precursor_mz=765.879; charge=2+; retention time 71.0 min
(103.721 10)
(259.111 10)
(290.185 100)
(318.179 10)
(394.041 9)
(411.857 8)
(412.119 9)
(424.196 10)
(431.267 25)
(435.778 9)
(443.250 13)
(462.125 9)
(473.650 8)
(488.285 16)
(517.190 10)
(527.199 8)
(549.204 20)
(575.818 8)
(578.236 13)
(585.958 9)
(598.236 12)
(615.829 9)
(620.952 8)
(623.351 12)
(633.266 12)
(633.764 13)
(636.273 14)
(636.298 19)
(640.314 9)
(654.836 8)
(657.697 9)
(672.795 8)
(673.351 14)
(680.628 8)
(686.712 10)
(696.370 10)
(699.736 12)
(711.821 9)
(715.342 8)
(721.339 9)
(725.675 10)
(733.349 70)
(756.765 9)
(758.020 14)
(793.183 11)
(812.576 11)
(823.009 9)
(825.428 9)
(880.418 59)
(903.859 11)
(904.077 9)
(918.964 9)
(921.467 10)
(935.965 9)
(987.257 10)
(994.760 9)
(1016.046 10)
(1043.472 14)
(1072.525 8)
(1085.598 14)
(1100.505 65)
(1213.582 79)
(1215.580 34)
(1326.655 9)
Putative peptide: (+57.02)-FLLGYFPWDSTK
ID confidence: 85%
Calculated monoisotopic mass: 1529.7555 Da; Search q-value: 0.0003; Precursor neutral mass: 1529.743 Da; Residues whose order the peaks leave open: W8-K12
Identified fragments: [(290.185, "a2"), (318.179, "b2"), (431.267, "b3"), (488.285, "b4"), (636.298, "y5"), (654.836, "y11-H2O(2+)"), (715.342, "y6-H2O"), (733.349, "y6"), (880.418, "y7"), (1043.472, "y8"), (1100.505, "y9"), (1213.582, "y10"), (1326.655, "y11")]

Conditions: The sample analysed here came from Homo sapiens. The sample: strain: FreeStyle 293-F; material: cells; treatment: glucagon (1-29); dose: 1 µM; time: 10 min. The protein sample was treated with trypsin for digestion.